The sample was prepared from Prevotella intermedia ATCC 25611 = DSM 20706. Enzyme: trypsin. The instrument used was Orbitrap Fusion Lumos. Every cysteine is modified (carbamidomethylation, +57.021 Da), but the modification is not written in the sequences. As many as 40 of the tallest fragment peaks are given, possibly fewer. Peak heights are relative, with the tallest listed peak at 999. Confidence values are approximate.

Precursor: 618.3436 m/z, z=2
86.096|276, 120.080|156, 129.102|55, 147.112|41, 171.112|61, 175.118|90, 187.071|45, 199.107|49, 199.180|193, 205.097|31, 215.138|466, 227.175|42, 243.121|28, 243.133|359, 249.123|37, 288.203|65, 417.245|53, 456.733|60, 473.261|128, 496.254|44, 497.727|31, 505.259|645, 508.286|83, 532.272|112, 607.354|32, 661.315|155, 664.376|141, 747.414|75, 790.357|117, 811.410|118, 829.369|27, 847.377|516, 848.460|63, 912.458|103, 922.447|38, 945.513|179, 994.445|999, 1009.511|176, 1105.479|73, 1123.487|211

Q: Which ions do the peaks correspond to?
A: 175.12 [y_1 +R]; 508.29 [y_4 +YAV]; 607.35 [y_5 +V]; 664.38 [y_6 +G]; 811.41 [y_7 +M[Oxidation]]; 912.46 [y_8 +T]; 456.73 [y_8^2]; 1009.51 [y_9 +P]; 505.26 [y_9^2]; 227.18 [b_2 +LL]; 747.41 [y_7-64]; 848.46 [y_8-64]; 945.51 [y_9-64]; 473.26 [y_9-64^2]; 496.25 [y_9-18^2]; 199.18 [a_2]; 86.10 [immonium L/I]

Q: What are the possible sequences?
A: LLPTM[Oxidation]GVYAVR [99%]
Another precursor seems to contribute: IEFGEEDELR (2+, m/z 618.79): 243.13 [b_2]; 288.20 [y_2]; 417.25 [y_3]; 532.27 [y_4]; 661.32 [y_5]; 790.36 [y_6]; 847.38 [y_7]; 994.45 [y_8]; 1123.49 [y_9]